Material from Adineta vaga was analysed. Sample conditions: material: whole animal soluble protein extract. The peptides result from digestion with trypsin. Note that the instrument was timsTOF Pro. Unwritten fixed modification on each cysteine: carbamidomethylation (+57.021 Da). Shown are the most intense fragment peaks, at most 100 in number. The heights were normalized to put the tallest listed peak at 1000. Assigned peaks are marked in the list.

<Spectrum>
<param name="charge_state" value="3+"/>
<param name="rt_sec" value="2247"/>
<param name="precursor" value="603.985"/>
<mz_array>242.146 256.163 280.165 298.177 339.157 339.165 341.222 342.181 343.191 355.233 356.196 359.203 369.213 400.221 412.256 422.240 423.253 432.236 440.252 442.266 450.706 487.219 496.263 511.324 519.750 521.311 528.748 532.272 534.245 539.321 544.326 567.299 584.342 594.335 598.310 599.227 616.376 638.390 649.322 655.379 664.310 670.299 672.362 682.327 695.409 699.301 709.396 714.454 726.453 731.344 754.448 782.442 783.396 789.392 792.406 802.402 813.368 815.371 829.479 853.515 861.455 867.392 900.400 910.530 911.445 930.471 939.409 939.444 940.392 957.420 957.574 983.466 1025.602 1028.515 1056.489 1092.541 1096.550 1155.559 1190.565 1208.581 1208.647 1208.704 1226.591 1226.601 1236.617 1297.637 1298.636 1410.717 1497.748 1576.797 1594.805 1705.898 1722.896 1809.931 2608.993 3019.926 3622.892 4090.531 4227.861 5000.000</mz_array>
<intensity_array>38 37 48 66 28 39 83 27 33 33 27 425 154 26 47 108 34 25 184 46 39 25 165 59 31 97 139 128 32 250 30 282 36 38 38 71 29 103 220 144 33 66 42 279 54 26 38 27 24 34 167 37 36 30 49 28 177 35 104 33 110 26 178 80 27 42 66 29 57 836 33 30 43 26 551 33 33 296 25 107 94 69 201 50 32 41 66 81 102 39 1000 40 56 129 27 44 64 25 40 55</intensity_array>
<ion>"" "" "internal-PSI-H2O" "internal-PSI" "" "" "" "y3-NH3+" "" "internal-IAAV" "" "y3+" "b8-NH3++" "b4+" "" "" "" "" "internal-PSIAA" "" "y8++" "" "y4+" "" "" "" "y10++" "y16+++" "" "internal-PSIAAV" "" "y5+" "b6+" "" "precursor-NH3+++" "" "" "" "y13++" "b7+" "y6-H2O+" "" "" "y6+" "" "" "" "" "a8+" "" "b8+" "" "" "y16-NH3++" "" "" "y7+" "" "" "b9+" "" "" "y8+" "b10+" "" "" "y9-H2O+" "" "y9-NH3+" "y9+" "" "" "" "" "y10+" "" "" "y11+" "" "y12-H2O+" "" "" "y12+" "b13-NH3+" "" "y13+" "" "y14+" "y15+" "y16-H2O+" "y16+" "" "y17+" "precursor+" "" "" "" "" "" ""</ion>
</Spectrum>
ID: SKPSIAAVVGSMDAHPSR
Confidence: 0.99
Formula: C76H128N24O25S | Intensity explained: 73% | Order not shown by the fragments: P16-R18